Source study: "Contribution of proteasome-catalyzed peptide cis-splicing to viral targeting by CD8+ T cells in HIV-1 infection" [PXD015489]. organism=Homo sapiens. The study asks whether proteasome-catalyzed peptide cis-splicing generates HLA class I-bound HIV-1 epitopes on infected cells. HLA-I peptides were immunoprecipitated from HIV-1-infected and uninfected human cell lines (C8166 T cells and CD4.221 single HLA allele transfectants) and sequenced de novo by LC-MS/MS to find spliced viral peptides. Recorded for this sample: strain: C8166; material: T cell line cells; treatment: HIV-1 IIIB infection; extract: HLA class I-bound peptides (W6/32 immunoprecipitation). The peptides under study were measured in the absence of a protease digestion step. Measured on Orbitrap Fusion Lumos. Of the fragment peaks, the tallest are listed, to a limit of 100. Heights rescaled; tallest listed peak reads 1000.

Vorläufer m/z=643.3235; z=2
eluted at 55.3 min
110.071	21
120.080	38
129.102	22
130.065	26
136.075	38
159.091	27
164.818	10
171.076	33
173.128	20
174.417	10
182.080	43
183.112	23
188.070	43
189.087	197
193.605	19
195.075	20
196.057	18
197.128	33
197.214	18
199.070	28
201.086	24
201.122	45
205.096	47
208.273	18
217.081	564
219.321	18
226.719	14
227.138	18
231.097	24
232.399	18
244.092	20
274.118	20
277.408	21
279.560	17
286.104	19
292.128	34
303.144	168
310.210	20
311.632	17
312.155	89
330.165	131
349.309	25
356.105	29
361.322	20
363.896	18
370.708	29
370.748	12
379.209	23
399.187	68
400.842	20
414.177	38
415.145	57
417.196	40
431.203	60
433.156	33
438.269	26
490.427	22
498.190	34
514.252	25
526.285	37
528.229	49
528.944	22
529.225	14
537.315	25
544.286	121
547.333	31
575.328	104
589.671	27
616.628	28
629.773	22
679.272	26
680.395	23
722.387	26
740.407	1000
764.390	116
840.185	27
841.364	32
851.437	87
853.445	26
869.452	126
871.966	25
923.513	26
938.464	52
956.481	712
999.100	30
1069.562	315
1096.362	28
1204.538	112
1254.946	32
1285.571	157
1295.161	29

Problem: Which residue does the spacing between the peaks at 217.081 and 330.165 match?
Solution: The difference is 113.084, which corresponds to leucine or isoleucine (L/I), residue mass 113.084.

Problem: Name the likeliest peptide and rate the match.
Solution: SEISEPVLQHF, near certain

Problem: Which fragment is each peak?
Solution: y6 (740.41), y8 (956.48), b2 (217.08), y9 (1069.56), a2 (189.09), y2 (303.14), b3 (330.17), y7 (869.45), y4 (544.29), int. PVLQH (575.33), b3-H2O (312.16), y7-H2O (851.44), b4-H2O (399.19), y3 (431.20), y8-H2O (938.46), b5-H2O (528.23), int. IS (201.12), b4 (417.20), F immonium (120.08), y3-NH3 (414.18), y9-H2O 2+ (526.29), int. PV (197.13), y6 2+ (370.71), b2-H2O (199.07), int. PVLQ (438.27), int. LQH (379.21), int. IS-H2O (183.11), H immonium (110.07), int. IS-CO (173.13), int. PVL (310.21)

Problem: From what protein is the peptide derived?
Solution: Inositol 1,4,5-trisphosphate-gated calcium channel ITPR3 (ITPR3, Q14573), residues 1276 to 1286.

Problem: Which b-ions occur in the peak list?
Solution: b2, b3 and b4.

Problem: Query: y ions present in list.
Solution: y2, y3, y4, y6, y7, y8 and y9.

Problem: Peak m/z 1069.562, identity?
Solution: m/z 1069.562 corresponds to y9, i.e. the last 9 residues (ISEPVLQHF), charge 1+.